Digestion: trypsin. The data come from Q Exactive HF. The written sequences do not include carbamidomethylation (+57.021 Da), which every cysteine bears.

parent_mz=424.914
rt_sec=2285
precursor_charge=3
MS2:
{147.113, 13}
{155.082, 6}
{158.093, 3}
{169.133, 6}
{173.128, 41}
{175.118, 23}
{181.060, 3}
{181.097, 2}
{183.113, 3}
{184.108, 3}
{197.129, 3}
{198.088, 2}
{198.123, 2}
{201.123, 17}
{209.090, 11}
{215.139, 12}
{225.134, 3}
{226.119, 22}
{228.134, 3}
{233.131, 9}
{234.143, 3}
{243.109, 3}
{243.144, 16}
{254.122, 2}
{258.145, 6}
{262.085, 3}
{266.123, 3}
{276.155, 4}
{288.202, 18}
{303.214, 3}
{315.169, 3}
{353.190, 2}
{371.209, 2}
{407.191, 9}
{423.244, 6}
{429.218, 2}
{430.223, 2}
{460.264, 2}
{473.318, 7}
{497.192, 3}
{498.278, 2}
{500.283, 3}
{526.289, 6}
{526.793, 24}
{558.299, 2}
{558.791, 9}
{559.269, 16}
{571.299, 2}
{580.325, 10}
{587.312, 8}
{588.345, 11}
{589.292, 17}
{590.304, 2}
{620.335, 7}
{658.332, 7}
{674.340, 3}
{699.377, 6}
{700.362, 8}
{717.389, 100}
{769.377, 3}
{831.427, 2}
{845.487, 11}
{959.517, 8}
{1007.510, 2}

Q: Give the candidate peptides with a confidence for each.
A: LSINKPTSERK
Confidence in the match: 99%

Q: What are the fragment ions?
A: 717.389: y6, 173.128: a2, 201.123: b2, 243.144: internal NK, 147.113: y1, 845.487: y7, 580.325: y10^2, 959.517: y8, 700.362: y6-NH3, 620.335: y5, 699.377: y6-H2O, 423.244: y7^2, 303.214: y2, 228.134: internal IN, 315.169: internal SIN, 183.113: b2-H2O

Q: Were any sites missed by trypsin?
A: Yes, 1; the enzyme did not cut after R10.

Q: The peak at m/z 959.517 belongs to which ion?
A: For m/z 959.517, the assignment is y8: the last 8 residues (NKPTSERK), charge 1+.

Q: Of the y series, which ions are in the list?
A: y1, y2, y5, y6, y7, y8 and y10.